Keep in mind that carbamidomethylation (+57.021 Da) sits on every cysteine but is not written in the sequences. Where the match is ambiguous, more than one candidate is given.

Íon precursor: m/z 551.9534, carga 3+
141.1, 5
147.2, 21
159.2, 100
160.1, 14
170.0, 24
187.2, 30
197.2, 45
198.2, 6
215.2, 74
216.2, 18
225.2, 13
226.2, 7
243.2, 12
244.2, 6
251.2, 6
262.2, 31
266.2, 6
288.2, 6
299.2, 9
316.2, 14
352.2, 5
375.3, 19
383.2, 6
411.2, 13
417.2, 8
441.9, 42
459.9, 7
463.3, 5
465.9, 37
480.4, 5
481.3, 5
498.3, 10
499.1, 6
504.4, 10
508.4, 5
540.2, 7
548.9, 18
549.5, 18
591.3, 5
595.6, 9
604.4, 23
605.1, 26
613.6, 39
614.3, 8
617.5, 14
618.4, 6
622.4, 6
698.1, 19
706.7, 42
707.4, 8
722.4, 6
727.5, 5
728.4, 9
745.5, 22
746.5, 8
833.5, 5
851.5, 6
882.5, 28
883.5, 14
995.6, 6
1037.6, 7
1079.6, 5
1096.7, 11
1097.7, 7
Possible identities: {"ELWETLHQLEIDK": "99%"}
Formula: C75H116N18O24 | Monoisotopic mass: 1652.8410 Da | Precursor mass error: -1.6 ppm | Matched intensity: 60% | Bonds covered: 11 of 12 | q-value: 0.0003 | Taxon: Homo sapiens
Peak identities: y_1 147.2, imm. W 159.2, a_2 215.2, b_2-18 225.2, b_2 243.2, y_2 262.2, y_3 375.3, b_3-18 411.2, y_7^2 441.9, y_8^2 498.3, y_4 504.4, y_9^2 548.9, y_10-18^2 604.4, y_10^2 613.6, y_5 617.5, y_5 isotope 618.4, y_11^2 706.7, y_6-18 727.5, y_6-17 728.4, y_6 745.5, y_6 isotope 746.5, y_7 882.5, y_7 isotope 883.5, y_8 995.6, b_8 1037.6, y_9-17 1079.6, y_9 1096.7, y_9 isotope 1097.7

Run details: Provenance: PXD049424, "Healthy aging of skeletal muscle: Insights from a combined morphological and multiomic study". The sample derives from Homo sapiens. Sample conditions: material: skeletal muscle biopsy; clinical group: healthy (no neuromuscular disorder); extract: whole tissue protein lysate, tryptic digest. The protein sample was treated with trypsin for digestion. MS instrument: Orbitrap Fusion Lumos | fragmentation: HCD. Expect fragment mass errors of up to 0.5 m/z.